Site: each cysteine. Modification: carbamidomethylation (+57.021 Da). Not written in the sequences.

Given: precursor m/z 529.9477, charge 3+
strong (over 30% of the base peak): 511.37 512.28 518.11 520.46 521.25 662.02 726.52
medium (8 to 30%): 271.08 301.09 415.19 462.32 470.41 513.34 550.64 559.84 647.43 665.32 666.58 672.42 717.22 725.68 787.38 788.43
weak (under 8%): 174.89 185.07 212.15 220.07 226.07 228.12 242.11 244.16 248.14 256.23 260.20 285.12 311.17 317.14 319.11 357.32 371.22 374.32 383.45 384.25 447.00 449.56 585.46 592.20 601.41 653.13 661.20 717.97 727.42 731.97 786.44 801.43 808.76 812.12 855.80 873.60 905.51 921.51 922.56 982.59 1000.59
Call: K(+8)EAQAEK(+8)DSDTLTK(+8) (0.99)
PTMs: a heavy SILAC label on K1, a heavy SILAC label on K7 and a heavy SILAC label on K14
Precursor error: -0.1 ppm
Share of listed intensity explained: 41%
Protein: Uncharacterized protein (NWMN_1631, A0A0H3KH29)
Protein positions: 290-303
Protein's organism: Staphylococcus aureus
Observed mass: 1586.821 Da
Order taken from the database: A3-E6, T11-L12, T13-K14
Fragment assignments: b2-H2O at 248.14; y2 at 256.23; b3-H2O at 319.11; y8^2+ at 462.32; y4 at 470.41; b10-H2O^2+ at 550.64; b10^2+ at 559.84; y5 at 585.46; b6-H2O at 647.43; y12^2+ at 662.02; b6 at 665.32; y6 at 672.42; b13^2+ or y13-H2O^2+ at 717.22; y13^2+ at 726.52; y7 at 787.38; y7 13C at 788.43; b7 at 801.43

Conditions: Species sampled: Staphylococcus aureus subsp. aureus str. Newman. Sample details: strain: Newman; material: cells; medium: chemically defined medium without methionine; treatment: methionine addition after methionine deprivation; dose: 10 mM methionine. Enzymatic digestion was performed using trypsin. Fragments were measured at unit resolution, so match them within 0.5 m/z.